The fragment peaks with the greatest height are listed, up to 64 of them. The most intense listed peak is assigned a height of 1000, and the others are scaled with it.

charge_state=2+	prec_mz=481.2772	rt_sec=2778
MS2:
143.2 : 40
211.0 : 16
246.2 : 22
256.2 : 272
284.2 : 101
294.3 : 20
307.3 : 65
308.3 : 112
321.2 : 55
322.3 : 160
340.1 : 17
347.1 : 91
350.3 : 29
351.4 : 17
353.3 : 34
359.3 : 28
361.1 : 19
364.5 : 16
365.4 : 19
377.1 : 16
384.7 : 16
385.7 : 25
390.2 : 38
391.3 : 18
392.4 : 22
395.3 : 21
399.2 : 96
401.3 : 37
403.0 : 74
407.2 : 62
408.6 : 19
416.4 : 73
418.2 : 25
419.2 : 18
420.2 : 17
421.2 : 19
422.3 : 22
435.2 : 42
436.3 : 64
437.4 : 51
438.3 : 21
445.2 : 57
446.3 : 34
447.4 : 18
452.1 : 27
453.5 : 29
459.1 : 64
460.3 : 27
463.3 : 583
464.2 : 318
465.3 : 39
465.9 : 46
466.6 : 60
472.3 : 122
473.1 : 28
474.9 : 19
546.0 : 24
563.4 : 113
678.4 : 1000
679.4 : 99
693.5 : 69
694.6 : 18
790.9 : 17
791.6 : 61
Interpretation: [Carbamidomethyl]-IIDFGLAR
Est. probability: 0.30
Alternatives: [Carbamidomethyl]-ILDFGLAR (0.30); [Carbamidomethyl]-LIDFGLAR (0.30)
Measured neutral mass: 960.540 Da
Peak assignments (top candidate): 678.4 = y6 | 256.2 = a2 | 472.3 = p-H2O(2+) | 563.4 = y5 | 284.2 = b2 | 679.4 = y6+i | 399.2 = b3 | 416.4 = y4 | 791.6 = y7 | 143.2 = a1 | 359.3 = y3 | 246.2 = y2

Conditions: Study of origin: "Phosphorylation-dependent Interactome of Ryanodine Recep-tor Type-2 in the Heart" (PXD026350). In terms of species, the sample is from Mus musculus. Sample conditions: material: heart ventricle lysate; treatment: no antibody (beads only). The sample was digested using trypsin. These are CID spectra acquired on LTQ Orbitrap Discovery. Fragment tolerance: 0.5 m/z.